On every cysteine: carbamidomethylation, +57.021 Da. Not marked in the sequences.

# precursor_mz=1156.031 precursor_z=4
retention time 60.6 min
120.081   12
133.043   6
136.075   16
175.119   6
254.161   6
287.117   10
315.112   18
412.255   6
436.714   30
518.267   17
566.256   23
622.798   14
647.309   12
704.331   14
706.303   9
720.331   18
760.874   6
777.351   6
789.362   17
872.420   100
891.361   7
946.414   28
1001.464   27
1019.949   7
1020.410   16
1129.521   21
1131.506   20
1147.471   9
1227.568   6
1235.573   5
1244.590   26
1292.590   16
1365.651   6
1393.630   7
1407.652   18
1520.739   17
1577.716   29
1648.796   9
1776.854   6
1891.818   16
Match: RPSYTN(+0.98)GPQEIYIQQGN(+0.98)GIFGM(+15.99)IFPGCPSTYQEPQESQQR (prob. 90%)
Elemental formula: C201H298N54O68S2 | Calculated monoisotopic mass: 4620.0962 Da | Intensity explained: 93% | Backbone bonds with an ion: 21 of 39 | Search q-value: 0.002 | Source protein: Glycinin G2 (GY2, P04405) | Residues: 78-117 | Taxon: Glycine max
Peak identities: 175.119 y1; 518.267 y4; 647.309 y5; 872.420 y7; 436.714 y7++; 1001.464 y8; 1129.521 y9; 1292.590 y10; 1393.630 y11; 1577.716 y13; 789.362 y13++; 1891.818 y16; 946.414 y16++; 1019.949 y17++; 254.161 b2; 720.331 b6; 777.351 b7; 1131.506 b10; 566.256 b10++; 1244.590 b11; 622.798 b11++; 1407.652 b12; 704.331 b12++; 1520.739 b13; 760.874 b13++; 1648.796 b14; 1776.854 b15; 1235.573 b22++; 1365.651 b24++; 1227.568 b11-NH3; 315.112 int. PGC; 706.303 int. PSTYQE; 120.081 Imm-F; 133.043 Imm-C(cam); 136.075 Imm-Y

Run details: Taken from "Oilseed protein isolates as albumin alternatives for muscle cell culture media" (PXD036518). Alkaline extraction (pH 12.5), acid precipitation (pH 4.5), resolubilization at pH 7.2, 3 kDa ultrafiltration; DTT/IAA, S-trap trypsin digestion; nanoLC C18 100-min gradient, Orbitrap Exploris 480 DDA. Recorded for this sample: organism: Glycine max; material: soybean protein isolate; extract: alkaline extraction, acid precipitation, soluble at pH 7.2, ultrafiltration 3 kDa. The sample was digested using trypsin. The peptide ions were fragmented by HCD; the mass spectrometer was Orbitrap Exploris 480.